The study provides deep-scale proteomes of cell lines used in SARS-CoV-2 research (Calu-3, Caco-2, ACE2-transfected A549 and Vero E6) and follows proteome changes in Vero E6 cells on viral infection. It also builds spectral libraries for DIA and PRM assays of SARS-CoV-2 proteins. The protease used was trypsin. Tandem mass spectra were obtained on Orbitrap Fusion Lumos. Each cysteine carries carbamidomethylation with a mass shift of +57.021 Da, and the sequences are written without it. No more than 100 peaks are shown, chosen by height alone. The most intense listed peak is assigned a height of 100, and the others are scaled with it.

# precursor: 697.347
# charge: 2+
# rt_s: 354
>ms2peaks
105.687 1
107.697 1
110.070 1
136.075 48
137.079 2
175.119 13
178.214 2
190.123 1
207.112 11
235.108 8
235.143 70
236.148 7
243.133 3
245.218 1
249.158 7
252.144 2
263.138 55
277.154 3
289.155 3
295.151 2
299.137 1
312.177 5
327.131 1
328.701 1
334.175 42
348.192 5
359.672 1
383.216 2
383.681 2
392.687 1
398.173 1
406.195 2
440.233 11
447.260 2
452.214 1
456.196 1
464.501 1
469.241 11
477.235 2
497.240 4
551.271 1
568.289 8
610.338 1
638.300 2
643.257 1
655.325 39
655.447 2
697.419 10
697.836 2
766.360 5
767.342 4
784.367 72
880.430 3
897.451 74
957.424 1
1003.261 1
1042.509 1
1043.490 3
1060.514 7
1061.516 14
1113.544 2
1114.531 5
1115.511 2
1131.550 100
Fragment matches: y1 +R 175.119, y2 +H 312.177, y3 +A 383.216, y4 +G 440.233, y5 +Q 568.289, y6 +S 655.325, y7 +E 784.367, y7++ 392.687, y8 +I 897.451, y9 +Y 1060.514, y10 +A 1131.550, b2 +YV 263.138, b3 +A 334.175, b4 +Y 497.240, y2-NH3 295.151, y5-NH3 551.271, y6-NH3 638.300, y7-H2O 766.360, y7-NH3 767.342, y7-H2O++ 383.681, y8-NH3 880.430, y9-H2O 1042.509, y9-NH3 1043.490, y10-H2O 1113.544, y10-NH3 1114.531, a2 235.143, a4 469.241, int(AY-CO) 207.112, int(AY) 235.108, int(IE) 243.133, int(YI-CO) 249.158, int(YI) 277.154, int(AYI) 348.192, int(YIE) 406.195, int(VAYI) 447.260, int(AYIE) 477.235, immonium H 110.070, immonium Y 136.075, immonium Y iso1 137.079, a2 iso1 236.148
Assignment: YVAYIESQGAHR, probability 0.99
Formula: C62H92N18O19
Calculated monoisotopic mass: 1392.6786 Da
Share of listed intensity explained: 92%
Backbone bonds with an ion: 10 of 11
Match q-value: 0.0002